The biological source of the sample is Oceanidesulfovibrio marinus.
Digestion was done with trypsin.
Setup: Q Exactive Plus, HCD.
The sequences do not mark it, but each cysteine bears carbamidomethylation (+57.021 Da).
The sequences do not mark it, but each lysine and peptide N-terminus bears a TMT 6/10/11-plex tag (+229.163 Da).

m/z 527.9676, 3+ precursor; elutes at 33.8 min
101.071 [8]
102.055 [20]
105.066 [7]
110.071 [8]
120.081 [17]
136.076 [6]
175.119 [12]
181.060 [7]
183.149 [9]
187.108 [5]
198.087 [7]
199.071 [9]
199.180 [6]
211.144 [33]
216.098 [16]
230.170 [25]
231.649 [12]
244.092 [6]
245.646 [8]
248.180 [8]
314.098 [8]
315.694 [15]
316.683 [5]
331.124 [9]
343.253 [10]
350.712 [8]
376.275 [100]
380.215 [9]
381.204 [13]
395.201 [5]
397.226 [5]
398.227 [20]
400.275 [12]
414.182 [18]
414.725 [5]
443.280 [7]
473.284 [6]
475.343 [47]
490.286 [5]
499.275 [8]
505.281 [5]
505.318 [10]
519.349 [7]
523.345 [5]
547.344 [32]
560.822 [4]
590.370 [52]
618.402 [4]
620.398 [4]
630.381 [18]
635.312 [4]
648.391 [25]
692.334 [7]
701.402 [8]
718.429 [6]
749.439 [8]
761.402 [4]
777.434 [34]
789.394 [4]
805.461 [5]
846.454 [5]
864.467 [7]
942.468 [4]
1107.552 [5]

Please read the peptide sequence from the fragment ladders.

The precursor sits at m/z 527.9676 with charge 3+, so the neutral mass is 1580.881 Da.

We read the y series from the C-terminus, starting from water plus a proton (19.018):
y1 376.275: +357.257 = K(+229.16)
y2 475.343: +99.068 = V
y3 590.370: +115.027 = D
y4 718.429: +128.059 = Q
y5 805.461: +87.032 = S
Last y ion to MH+: 776.43 = an unread stretch

The b ions, taken from the N-terminus, build up from a proton (1.007):
b1 343.253: +342.246 = L/I with the terminal +229.16
b2 400.275: +57.022 = G
b3 547.344: +147.069 = F
b4 648.391: +101.047 = T
b5 777.434: +129.043 = E
b6 864.467: +87.033 = S
b8 1107.552: +243.085 = tentatively D + Q, or E + N, or G + W, order unknown
From the final b ion to the whole peptide (MH+ minus water): 456.33 = tentatively K(+229.16) + V, order unknown

Match: LGFTESQDVK, calculated mass 1580.882 Da. The ladders do not distinguish L from I.

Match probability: 99%
Interpreted peaks: 101.07 -> Q immonium, 102.06 -> E immonium, 120.08 -> F immonium, 198.09 -> internal SQ-H2O, 216.10 -> internal SQ, 230.17 -> cleaved tag, 244.09 -> internal QD, 331.12 -> internal SQD, 343.25 -> b1, 350.71 -> y4-H2O++, 376.28 -> y1, 400.28 -> b2, 475.34 -> y2, 519.35 -> a3, 547.34 -> b3, 590.37 -> y3, 620.40 -> a4, 630.38 -> b4-H2O, 648.39 -> b4, 701.40 -> y4-NH3, 718.43 -> y4, 749.44 -> a5, 777.43 -> b5, 805.46 -> y5, 846.45 -> b6-H2O, 864.47 -> b6, 1107.55 -> b8